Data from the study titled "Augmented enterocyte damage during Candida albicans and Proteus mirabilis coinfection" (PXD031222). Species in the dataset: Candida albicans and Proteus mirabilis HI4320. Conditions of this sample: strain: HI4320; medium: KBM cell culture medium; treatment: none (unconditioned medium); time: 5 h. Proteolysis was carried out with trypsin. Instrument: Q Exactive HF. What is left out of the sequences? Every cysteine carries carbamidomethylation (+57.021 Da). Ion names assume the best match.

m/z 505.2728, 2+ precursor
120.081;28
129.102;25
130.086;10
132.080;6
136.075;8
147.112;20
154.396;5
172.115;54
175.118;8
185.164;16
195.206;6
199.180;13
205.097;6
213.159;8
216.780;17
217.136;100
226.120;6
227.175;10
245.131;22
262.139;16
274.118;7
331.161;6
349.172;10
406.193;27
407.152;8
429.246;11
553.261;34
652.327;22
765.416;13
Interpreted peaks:
y1	147.11
y2	262.14
y3	349.17
y4	406.19
y5	553.26
y6	652.33
y7	765.42
b2	245.13
y1-H2O	129.10
y1-NH3	130.09
y3-H2O	331.16
a2	217.14
int. IV-CO	185.16
int. II-CO	199.18
int. FG	205.10
int. IV	213.16
int. II	227.18
imm(F)	120.08
Peptide: MIIVFGSDK
Match probability: 0.99
Elemental formula: C46H76N10O13S
Error: -0.4 ppm
Explained intensity: 74%
Bonds covered: 7 of 8
Protein: Plasmid stability/partitioning protein (PMIP34, B1VJ75)
Location: 1-9
Measured neutral mass: 1008.531 Da